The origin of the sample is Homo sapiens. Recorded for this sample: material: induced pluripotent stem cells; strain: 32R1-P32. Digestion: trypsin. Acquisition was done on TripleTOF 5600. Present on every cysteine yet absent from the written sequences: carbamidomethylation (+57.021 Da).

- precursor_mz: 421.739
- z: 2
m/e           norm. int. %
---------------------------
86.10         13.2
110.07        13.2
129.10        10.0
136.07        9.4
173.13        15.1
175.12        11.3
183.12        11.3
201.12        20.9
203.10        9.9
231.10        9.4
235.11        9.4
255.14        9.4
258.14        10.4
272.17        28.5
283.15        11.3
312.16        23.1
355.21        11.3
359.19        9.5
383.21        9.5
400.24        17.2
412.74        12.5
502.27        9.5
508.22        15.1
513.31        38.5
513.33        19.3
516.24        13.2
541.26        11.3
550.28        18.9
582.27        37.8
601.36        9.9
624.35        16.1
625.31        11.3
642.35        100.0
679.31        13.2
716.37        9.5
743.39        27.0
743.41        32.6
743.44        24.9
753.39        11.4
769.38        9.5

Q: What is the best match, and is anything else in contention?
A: VTELQPR [0.99]

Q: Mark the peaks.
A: 175.12: y(1), 272.17: y(2), 400.24: y(3), 513.31: y(4), 642.35: y(5), 743.41: y(6), 201.12: b(2), 255.14: y(2)-NH3, 383.21: y(3)-NH3, 624.35: y(5)-H2O, 183.12: b(2)-H2O, 312.16: b(3)-H2O, 173.13: a(2), 412.74: p-H2O(2+), 86.10: immonium L/I

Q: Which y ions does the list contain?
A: y1, y2, y3, y4, y5 and y6.

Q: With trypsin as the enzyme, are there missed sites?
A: Zero.